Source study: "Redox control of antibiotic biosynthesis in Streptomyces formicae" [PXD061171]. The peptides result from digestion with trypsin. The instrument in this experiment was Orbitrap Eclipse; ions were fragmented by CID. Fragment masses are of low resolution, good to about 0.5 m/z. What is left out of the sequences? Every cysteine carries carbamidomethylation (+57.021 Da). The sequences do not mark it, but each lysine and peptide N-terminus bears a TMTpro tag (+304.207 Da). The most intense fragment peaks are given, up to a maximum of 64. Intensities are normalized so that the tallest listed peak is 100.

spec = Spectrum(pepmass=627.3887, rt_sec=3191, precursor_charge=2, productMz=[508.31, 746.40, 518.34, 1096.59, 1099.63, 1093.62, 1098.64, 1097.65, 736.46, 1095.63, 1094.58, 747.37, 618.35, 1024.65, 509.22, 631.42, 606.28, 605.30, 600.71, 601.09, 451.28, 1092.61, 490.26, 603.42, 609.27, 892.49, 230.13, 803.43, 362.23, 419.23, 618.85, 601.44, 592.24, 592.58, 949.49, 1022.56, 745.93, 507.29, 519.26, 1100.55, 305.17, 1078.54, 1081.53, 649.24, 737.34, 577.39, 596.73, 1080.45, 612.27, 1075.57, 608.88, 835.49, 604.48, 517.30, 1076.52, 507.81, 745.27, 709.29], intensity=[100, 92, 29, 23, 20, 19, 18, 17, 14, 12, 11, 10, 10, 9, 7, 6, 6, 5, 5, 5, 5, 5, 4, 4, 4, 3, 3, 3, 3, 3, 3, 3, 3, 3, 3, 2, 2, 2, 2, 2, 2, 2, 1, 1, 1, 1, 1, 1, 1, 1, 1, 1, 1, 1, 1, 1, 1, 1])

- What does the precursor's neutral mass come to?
  A neutral mass of 1252.763 Da follows from (m/z − 1.00728) × 2.

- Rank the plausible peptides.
  GGVLDGK [99%]

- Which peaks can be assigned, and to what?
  {"b1+": 362.23, "b2+": 419.23, "y1+": 451.28, "y2+": 508.31, "y2+ 13C": 509.22, "b3+": 518.34, "b3+ 13C": 519.26, "a4+": 603.42, "y3-H2O+": 605.30, "y3-NH3+": 606.28, "precursor-H2O++": 618.35, "b4+": 631.42, "y4+": 736.46, "y4+ 13C": 737.34, "b5+": 746.40, "b5+ 13C": 747.37, "b6+": 803.43, "y6+": 892.49}

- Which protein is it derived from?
  Large ribosomal subunit protein uL10 (rplJ, A0A291QDV6), residues 107 to 113.

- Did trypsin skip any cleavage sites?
  Zero missed sites.